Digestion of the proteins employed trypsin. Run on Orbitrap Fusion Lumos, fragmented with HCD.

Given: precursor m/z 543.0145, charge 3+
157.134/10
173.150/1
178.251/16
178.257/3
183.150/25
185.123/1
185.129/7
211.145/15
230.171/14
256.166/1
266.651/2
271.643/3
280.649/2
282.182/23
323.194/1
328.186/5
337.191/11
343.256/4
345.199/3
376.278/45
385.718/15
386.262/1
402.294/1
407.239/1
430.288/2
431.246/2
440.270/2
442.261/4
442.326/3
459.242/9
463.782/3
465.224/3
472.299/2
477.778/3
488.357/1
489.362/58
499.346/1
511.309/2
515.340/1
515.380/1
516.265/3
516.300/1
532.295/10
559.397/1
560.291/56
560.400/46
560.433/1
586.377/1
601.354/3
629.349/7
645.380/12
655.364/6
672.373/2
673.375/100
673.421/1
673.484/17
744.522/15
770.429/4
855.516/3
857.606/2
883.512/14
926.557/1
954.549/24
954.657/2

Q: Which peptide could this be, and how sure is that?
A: (+229.16)-DNTLPIALALK(+229.16) - very strong, 99%

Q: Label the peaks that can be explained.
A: internal IA-CO (157.13), internal LP-CO (183.15), internal IA (185.13), internal LP (211.15), intact tag (230.17), internal ALA (256.17), internal PIA (282.18), b1 (345.20), y1 (376.28), a2 (431.25), b2 (459.24), y2 (489.36), a3 (532.30), b3 (560.29), y3 (560.40), a4 (645.38), b4-H2O (655.36), b4 (673.38), y4 (673.48), y5 (744.52), b5 (770.43), a6 (855.52), y6 (857.61), b6 (883.51), a7 (926.56), b7 (954.55), y7 (954.66)

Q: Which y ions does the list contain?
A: y1, y2, y3, y4, y5, y6 and y7.

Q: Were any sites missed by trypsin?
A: Count: 0.